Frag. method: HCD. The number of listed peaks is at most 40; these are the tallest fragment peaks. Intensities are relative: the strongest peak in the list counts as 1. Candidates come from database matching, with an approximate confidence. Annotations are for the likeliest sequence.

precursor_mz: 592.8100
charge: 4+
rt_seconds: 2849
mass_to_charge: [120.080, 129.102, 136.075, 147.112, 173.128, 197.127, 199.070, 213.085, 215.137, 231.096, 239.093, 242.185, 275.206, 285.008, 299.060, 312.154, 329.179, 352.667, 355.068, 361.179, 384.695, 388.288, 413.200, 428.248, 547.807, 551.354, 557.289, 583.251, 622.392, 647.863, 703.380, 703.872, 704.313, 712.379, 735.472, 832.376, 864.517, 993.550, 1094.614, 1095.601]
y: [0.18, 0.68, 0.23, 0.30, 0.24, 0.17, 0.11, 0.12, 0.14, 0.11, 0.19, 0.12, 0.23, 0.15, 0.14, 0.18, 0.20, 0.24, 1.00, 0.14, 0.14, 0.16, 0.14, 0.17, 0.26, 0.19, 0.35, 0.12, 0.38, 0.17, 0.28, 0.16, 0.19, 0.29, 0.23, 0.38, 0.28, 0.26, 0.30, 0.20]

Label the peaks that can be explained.
147.112 y1, 275.206 y2, 388.288 y3, 551.354 y4, 622.392 y5, 735.472 y6, 864.517 y7, 993.550 y8, 1094.614 y9, 547.807 y9^2+, 647.863 y11^2+, 712.379 y12^2+, 428.248 b4, 557.289 b5, 704.313 b6, 352.667 b6^2+, 832.376 b7, 129.102 y1-H2O, 703.380 y12-H2O^2+, 703.872 y12-NH3^2+, 197.127 LT-H2O internal, 213.085 TE-H2O internal, 215.137 LT internal, 231.096 TE internal, 242.185 LK internal, 136.075 immonium Y

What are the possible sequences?
KADLEM[Oxidation]QIESLTEELAYLKK
ID confidence: 90%

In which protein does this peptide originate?
Keratin, type I cytoskeletal 10 (KRT10, P13645), residues 266 to 285.

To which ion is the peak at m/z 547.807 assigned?
m/z 547.807 is due to y9^2+, that is, the last 9 residues (TEELAYLKK), charge 2+.